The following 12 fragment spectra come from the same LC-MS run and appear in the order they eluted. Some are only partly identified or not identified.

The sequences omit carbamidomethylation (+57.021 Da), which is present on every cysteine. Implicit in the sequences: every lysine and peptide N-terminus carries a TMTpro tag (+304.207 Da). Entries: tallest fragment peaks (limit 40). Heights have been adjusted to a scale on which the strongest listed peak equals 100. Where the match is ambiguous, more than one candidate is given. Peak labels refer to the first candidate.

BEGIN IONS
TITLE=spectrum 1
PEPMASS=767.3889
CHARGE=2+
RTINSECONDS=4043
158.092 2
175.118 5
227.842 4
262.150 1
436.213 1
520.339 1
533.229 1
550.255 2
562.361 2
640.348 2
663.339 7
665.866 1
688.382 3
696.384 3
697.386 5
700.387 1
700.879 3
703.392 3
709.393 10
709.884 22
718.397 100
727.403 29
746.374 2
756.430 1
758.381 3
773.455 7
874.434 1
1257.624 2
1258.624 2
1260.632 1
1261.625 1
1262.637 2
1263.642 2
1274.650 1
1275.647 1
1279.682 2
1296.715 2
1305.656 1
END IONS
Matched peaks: 718.397 [precursor-H3PO4²⁺] | 663.339 [y6] | 773.455 [b4-H3PO4] | 175.118 [y1] | 758.381 [precursor-H2O²⁺] | 550.255 [y5] | 746.374 [y7-H3PO4] | 562.361 [b2] | 158.092 [y1-NH3] | 874.434 [y8-H3PO4] | 436.213 [y4] | 533.229 [y5-NH3] | 262.150 [y2]
Leading candidate: TRQT(ph)LNSSSR (secure, 99%)
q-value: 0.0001

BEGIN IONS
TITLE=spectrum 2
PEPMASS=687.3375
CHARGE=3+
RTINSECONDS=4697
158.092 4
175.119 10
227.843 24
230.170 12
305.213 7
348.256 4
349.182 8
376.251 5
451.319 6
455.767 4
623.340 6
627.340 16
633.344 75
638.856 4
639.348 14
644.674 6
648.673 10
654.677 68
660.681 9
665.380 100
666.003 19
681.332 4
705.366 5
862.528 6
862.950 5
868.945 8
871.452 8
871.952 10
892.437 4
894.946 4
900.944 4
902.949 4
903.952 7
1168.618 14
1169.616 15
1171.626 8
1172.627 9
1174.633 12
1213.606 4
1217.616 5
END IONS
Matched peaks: 654.677 [precursor-H3PO4³⁺] | 666.003 [precursor-CH4SO³⁺] | 175.119 [y1] | 1172.627 [y8 13C] | 1171.626 [y8] | 349.182 [y3] | 305.213 [intact tag] | 376.251 [b1] | 681.332 [precursor-H2O³⁺] | 455.767 [y5²⁺] | 348.256 [a1] | 158.092 [y1-NH3]
Leading candidate: AS(ph)M(ox)AGASSSKESSR (favoured, 80%)

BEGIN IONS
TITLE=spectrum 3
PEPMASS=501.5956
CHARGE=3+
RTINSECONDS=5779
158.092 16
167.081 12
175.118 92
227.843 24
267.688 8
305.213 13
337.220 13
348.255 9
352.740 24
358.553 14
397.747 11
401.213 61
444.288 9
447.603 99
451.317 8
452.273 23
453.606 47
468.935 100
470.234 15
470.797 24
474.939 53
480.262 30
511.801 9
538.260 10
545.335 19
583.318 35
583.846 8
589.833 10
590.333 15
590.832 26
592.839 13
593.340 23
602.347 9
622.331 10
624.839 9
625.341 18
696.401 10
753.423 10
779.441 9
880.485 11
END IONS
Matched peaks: 468.935 [precursor-H3PO4³⁺] | 175.118 [y1] | 401.213 [y3] | 583.318 [y5-H3PO4] | 480.262 [precursor-CH4SO³⁺] | 545.335 [b2-NH3] | 158.092 [y1-NH3] | 470.234 [y4-H3PO4] | 305.213 [intact tag] | 696.401 [y6-H3PO4]
Leading candidate: RTM(ox)IIS(ph)PER (secure, 99%)
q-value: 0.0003

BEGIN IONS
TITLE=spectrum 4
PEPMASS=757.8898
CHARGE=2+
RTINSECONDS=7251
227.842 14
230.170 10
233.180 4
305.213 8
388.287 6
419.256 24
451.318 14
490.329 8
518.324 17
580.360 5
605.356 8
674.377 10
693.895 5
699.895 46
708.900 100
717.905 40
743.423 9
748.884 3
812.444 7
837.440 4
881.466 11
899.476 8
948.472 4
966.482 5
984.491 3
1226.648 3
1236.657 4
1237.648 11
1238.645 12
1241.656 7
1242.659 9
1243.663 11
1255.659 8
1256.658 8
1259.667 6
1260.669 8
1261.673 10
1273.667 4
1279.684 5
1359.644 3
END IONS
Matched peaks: 708.900 [precursor-H3PO4²⁺] | 419.256 [b1] | 518.324 [b2] | 451.318 [y1] | 674.377 [b4-H3PO4] | 743.423 [y3] | 305.213 [intact tag] | 490.329 [a2] | 605.356 [b3] | 899.476 [y5-H3PO4] | 812.444 [y4-H3PO4] | 966.482 [b6-H3PO4] | 580.360 [y2] | 837.440 [b5-H3PO4] | 748.884 [precursor-H2O²⁺]
Leading candidate: NVSS(ph)YEK (secure, 98%)

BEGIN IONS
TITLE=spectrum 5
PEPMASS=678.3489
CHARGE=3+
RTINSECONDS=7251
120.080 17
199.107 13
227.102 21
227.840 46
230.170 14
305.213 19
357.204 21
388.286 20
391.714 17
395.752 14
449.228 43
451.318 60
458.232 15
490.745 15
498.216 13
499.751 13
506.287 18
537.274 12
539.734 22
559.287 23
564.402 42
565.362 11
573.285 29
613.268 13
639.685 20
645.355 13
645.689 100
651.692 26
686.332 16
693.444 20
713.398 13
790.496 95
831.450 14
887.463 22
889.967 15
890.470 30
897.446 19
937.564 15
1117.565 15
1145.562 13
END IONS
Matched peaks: 645.689 [precursor-H3PO4³⁺] | 790.496 [y4] | 451.318 [y1] | 449.228 [b5-H3PO4²⁺] | 564.402 [y2] | 573.285 [b7-H3PO4²⁺] | 539.734 [b6-H2O²⁺] | 357.204 [b3²⁺] | 227.102 [internal-PE] | 693.444 [y3] | 305.213 [intact tag] | 897.446 [b5-H3PO4] | 391.714 [b4-H3PO4²⁺] | 120.080 [immonium F] | 686.332 [b9-H3PO4²⁺] | 937.564 [y5] | 395.752 [y4²⁺] | 1145.562 [b7-H3PO4] | 613.268 [b7-H2O²⁺] | 499.751 [b6-H3PO4²⁺] | 498.216 [b5²⁺] | 713.398 [b3] | 199.107 [internal-PE-CO]
Leading candidate: RHDS(ph)DTFPELK (secure, 99%)

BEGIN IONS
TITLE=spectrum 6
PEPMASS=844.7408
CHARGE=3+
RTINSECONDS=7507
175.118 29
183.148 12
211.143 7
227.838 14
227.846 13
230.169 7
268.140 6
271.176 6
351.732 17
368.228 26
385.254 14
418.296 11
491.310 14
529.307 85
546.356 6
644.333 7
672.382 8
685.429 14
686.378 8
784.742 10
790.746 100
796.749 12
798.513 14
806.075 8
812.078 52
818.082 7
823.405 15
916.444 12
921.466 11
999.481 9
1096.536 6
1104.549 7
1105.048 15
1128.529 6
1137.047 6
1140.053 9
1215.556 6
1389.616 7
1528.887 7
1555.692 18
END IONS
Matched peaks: 529.307 [y5] | 812.078 [precursor-H3PO4³⁺] | 175.118 [y1] | 368.228 [y3-NH3] | 351.732 [b3²⁺] | 823.405 [precursor-CH4SO³⁺] | 685.429 [b3-NH3] | 798.513 [b4-NH3] | 491.310 [b6-H3PO4²⁺] | 385.254 [y3] | 916.444 [y9] | 183.148 [internal-LP-CO] | 418.296 [b1] | 999.481 [y10-CH4SO] | 686.378 [b10-H3PO4²⁺] | 1389.616 [y14-CH4SO] | 644.333 [y6] | 211.143 [internal-LP] | 271.176 [y2-NH3] | 1128.529 [y11-CH4SO] | 1215.556 [y12-CH4SO] | 546.356 [b2]
Leading candidate: LQRLPS(ph)SSSEM(ox)GSQDGSPLR (probable, 85%)

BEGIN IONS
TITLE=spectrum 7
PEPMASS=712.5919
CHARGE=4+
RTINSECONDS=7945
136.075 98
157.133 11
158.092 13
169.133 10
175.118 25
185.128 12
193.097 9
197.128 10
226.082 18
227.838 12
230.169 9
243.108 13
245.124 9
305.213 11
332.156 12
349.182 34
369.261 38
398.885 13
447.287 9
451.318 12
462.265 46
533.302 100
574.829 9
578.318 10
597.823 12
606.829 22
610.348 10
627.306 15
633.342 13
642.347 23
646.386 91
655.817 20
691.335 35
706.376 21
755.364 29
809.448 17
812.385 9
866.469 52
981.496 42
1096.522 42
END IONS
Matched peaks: 533.302 [y5] | 136.075 [immonium Y] | 646.386 [y6] | 866.469 [y8] | 462.265 [y4] | 1096.522 [y10] | 981.496 [y9] | 369.261 [b1²⁺] | 691.335 [b7²⁺] | 349.182 [y3] | 755.364 [b8²⁺] | 175.118 [y1] | 642.347 [b7-H3PO4²⁺] | 606.829 [b6-H3PO4²⁺] | 706.376 [b8-H3PO4²⁺] | 655.817 [b6²⁺] | 809.448 [y7] | 627.306 [b5²⁺] | 158.092 [y1-NH3] | 243.108 [internal-QN] | 332.156 [y3-NH3] | 185.128 [internal-LA] | 157.133 [internal-LA-CO] | 305.213 [intact tag] | 578.318 [b5-H3PO4²⁺] | 812.385 [b9²⁺] | 245.124 [y2-NH3] | 447.287 [b3-H3PO4²⁺]
Leading candidate: KSS(ph)M(ox)DGAQNQDDGYLALSSR (uncertain, 60%); KS(ph)SM(ox)DGAQNQDDGYLALSSR (outside chance, 35%)

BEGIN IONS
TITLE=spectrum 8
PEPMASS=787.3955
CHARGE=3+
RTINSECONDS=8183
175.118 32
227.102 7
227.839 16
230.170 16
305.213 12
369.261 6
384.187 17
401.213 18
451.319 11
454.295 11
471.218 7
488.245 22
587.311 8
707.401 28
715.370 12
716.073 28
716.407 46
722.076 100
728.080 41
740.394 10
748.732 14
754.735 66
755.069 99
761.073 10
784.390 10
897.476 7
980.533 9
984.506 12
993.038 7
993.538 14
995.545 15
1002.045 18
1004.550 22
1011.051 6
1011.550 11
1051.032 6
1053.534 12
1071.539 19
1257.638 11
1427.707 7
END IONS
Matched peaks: 755.069 [precursor-H3PO4³⁺ 13C] | 754.735 [precursor-H3PO4³⁺] | 175.118 [y1] | 488.245 [y4] | 1071.539 [y10-H3PO4] | 401.213 [y3] | 384.187 [y3-NH3] | 984.506 [y9-H3PO4] | 715.370 [y6] | 305.213 [intact tag] | 454.295 [b3-H3PO4²⁺] | 1257.638 [y12-H3PO4] | 784.390 [y7-H3PO4] | 587.311 [y5] | 471.218 [y4-NH3] | 897.476 [y8-H3PO4] | 369.261 [b1²⁺]
Leading candidate: KTS(ph)SVSSIS(ph)QVSPER (favoured, 80%); KT(ph)SSVSSIS(ph)QVSPER (outside chance, 15%)

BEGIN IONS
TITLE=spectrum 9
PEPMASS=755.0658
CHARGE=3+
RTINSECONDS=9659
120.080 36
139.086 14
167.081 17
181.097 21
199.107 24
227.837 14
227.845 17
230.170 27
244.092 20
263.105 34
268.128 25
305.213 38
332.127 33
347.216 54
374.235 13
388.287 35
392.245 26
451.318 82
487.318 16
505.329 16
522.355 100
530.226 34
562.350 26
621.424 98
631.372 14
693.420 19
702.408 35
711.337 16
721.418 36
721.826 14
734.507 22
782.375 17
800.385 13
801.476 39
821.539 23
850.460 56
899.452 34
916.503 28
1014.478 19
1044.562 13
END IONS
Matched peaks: 522.355 [y2] | 621.424 [y3] | 451.318 [y1] | 801.476 [b6-H3PO4] | 305.213 [intact tag] | 702.408 [b5-H3PO4] | 899.452 [b6] | 916.503 [b7-H3PO4] | 392.245 [b1] | 562.350 [b3] | 821.539 [y5] | 734.507 [y4] | 244.092 [internal-DQ] | 1014.478 [b7] | 782.375 [b5-H2O] | 505.329 [b2] | 487.318 [b2-H2O] | 711.337 [b4-H2O] | 631.372 [b4-H3PO4] | 1044.562 [b8-H3PO4] | 800.385 [b5]
Leading candidate: SIGS(ph)AVDQGNESIVAK (secure, 98%)
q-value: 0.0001

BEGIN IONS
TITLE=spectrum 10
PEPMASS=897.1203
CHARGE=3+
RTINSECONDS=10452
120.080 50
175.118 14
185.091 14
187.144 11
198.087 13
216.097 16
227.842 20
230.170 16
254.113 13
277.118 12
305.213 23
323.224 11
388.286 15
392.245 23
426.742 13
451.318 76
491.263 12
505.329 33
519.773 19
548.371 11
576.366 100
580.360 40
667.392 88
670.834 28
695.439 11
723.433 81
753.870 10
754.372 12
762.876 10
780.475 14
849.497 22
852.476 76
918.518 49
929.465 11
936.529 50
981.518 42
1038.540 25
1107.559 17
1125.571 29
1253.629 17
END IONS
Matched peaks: 576.366 [b3] | 667.392 [y3] | 723.433 [b4] | 451.318 [y1] | 852.476 [b5] | 936.529 [y6-H3PO4] | 120.080 [immonium F] | 981.518 [b6] | 580.360 [y2] | 505.329 [b2] | 1125.571 [b8] | 1038.540 [b7] | 305.213 [intact tag] | 392.245 [b1] | 849.497 [y5-H3PO4] | 1107.559 [b8-H2O] | 1253.629 [b9] | 216.097 [internal-SQ] | 780.475 [y4] | 198.087 [internal-SQ-H2O] | 277.118 [internal-FE] | 548.371 [a3] | 695.439 [a4] | 929.465 [y5-H2O]
Leading candidate: SLAFEEGSQSTTISS(ph)LSEK (probable, 95%)
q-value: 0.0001

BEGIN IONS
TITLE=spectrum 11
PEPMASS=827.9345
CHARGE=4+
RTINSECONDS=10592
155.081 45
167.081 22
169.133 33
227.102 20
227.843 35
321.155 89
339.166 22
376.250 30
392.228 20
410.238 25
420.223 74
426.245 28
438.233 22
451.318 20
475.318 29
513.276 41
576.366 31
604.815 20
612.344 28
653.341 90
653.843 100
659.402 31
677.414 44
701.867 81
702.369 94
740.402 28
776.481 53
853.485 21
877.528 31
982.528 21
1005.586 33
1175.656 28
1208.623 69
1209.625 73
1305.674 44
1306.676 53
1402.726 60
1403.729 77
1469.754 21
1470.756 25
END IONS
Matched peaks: 653.843 [y12²⁺ 13C] | 702.369 [y13²⁺ 13C] | 653.341 [y12²⁺] | 701.867 [y13²⁺] | 1403.729 [y13 13C] | 1209.625 [y11 13C] | 1208.623 [y11] | 1402.726 [y13] | 1306.676 [y12 13C] | 776.481 [b5] | 155.081 [internal-PG] | 1305.674 [y12] | 677.414 [b4] | 513.276 [y5] | 1005.586 [b7] | 576.366 [b3] | 877.528 [b6] | 659.402 [b4-H2O] | 376.250 [b1] | 475.318 [b2] | 1175.656 [b9-H3PO4] | 740.402 [y7] | 612.344 [y6] | 426.245 [y4] | 1470.756 [b11 13C] | 438.233 [internal-PGPSV] | 339.166 [internal-PGPS] | 982.528 [y9] | 1469.754 [b11] | 853.485 [y8] | 604.815 [y11²⁺] | 227.102 [internal-PE]
Leading candidate: AVTTVTQST(ph)PVPGPSVPPPEELQVSPGPR (uncertain, 50%); AVTTVTQS(ph)TPVPGPSVPPPEELQVSPGPR (uncertain, 45%)

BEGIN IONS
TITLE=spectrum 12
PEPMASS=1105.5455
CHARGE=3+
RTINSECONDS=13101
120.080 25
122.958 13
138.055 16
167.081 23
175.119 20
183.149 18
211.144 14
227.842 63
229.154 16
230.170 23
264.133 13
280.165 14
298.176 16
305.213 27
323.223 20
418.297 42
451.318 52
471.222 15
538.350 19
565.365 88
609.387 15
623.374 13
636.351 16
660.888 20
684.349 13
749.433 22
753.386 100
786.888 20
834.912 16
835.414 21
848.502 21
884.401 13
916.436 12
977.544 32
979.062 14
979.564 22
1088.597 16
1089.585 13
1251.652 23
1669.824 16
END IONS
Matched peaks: 753.386 [y7] | 565.365 [b2] | 418.297 [b1] | 305.213 [intact tag] | 120.080 [immonium F] | 1251.652 [b8] | 835.414 [y16-H3PO4²⁺ 13C] | 175.119 [y1] | 298.176 [internal-SPL] | 834.912 [y16-H3PO4²⁺] | 471.222 [internal-PPFE] | 280.165 [internal-SPL-H2O]
Leading candidate: LFPPFEESPLSPPPEESPLS(ph)PPPEASR (outside chance, 30%); LFPPFEESPLSPPPEES(ph)PLSPPPEASR (outside chance, 25%)

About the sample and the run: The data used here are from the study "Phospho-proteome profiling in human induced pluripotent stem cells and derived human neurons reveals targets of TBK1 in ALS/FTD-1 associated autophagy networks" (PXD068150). Sample source (organism): Homo sapiens. Conditions of this sample: method: TMTpro 18-plex, Orbitrap HCD MS2. The protein sample was treated with trypsin for digestion. Fragmentation was carried out by HCD.